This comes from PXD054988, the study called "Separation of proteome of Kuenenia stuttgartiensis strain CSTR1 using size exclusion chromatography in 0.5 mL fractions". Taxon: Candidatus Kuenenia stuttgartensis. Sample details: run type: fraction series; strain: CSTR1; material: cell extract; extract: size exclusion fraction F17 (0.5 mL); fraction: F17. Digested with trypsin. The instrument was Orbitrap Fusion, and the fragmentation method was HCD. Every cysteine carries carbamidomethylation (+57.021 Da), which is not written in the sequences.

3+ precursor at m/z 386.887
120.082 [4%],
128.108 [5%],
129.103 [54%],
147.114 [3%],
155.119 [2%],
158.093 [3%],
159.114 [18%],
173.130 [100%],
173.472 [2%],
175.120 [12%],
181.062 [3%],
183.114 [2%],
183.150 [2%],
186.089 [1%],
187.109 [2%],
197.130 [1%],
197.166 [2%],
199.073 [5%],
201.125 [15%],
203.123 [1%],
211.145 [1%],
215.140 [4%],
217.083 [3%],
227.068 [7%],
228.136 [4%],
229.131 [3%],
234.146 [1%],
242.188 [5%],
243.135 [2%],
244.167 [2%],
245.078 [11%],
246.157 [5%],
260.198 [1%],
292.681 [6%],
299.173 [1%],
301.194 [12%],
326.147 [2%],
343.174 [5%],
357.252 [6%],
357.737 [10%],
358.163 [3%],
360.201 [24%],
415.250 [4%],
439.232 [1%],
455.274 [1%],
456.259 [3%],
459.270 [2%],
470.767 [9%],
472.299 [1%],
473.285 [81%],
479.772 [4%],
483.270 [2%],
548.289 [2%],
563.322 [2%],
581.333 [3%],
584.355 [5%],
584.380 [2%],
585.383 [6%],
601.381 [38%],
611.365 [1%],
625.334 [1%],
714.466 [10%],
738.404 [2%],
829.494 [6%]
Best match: SLEDLKLNAR, very high
Mods: none | Intensity explained: 74% | Bonds covered: 8 of 9 | Protein: Trigger factor (tig, Q1PW16) | Species: Kuenenia stuttgartiensis
Fragment assignments: y1-NH3 = 158.09, a2 = 173.13, y1 = 175.12, b2-H2O = 183.11, internal-NA = 186.09, b2 = 201.13, internal-LE-CO = 215.14, internal-ED-CO = 217.08, internal-ED-H2O = 227.07, internal-LN = 228.14, y2-NH3 = 229.13, internal-LK = 242.19, internal-LE = 243.14, internal-ED = 245.08, y2 = 246.16, y5-NH3++ = 292.68, internal-LNA = 299.17, y5++ = 301.19, y3-NH3 = 343.17, y6++ = 357.74, internal-LED = 358.16, y3 = 360.20, y7++ = 415.25, y4-H2O = 455.27, y4-NH3 = 456.26, y8-H2O++ = 470.77, y4 = 473.29, y8++ = 479.77, y5-NH3 = 584.36, y5 = 601.38, y6 = 714.47, y7 = 829.49